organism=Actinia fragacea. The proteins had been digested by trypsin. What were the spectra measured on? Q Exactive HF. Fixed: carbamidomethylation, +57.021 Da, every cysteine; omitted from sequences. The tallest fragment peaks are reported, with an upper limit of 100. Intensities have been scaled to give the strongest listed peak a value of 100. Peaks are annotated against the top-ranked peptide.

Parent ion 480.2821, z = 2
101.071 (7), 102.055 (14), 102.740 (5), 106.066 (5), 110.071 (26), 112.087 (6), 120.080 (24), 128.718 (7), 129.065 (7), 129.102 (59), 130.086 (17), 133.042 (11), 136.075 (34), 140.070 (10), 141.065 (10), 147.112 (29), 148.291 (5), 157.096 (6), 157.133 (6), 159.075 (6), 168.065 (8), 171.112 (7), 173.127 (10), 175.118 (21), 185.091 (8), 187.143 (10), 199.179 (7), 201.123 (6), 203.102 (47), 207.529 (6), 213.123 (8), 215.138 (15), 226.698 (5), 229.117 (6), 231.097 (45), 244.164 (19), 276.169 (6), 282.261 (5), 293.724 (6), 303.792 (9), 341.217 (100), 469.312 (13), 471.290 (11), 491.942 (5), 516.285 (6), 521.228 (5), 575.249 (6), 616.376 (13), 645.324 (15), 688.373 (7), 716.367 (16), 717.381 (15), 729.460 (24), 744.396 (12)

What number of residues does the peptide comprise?
Its length is 8 residues.

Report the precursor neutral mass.
It comes to 958.550 Da, via (m/z − 1.00728) × 2.

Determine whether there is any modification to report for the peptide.
Negative.

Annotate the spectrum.
147.112 -> y1 +K, 244.164 -> y2 +P, 341.217 -> y3 +P, 469.312 -> y4 +K, 616.376 -> y5 +F, 729.460 -> y6 +I, 231.097 -> b2 +TE, 129.102 -> y1-H2O, 130.086 -> y1-NH3, 203.102 -> a2, 276.169 -> FK internal, 102.055 -> imm E, 120.080 -> imm F

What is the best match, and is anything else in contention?
TEIFKPPK
Confidence in the match: 99%

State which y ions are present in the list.
y1, y2, y3, y4, y5 and y6.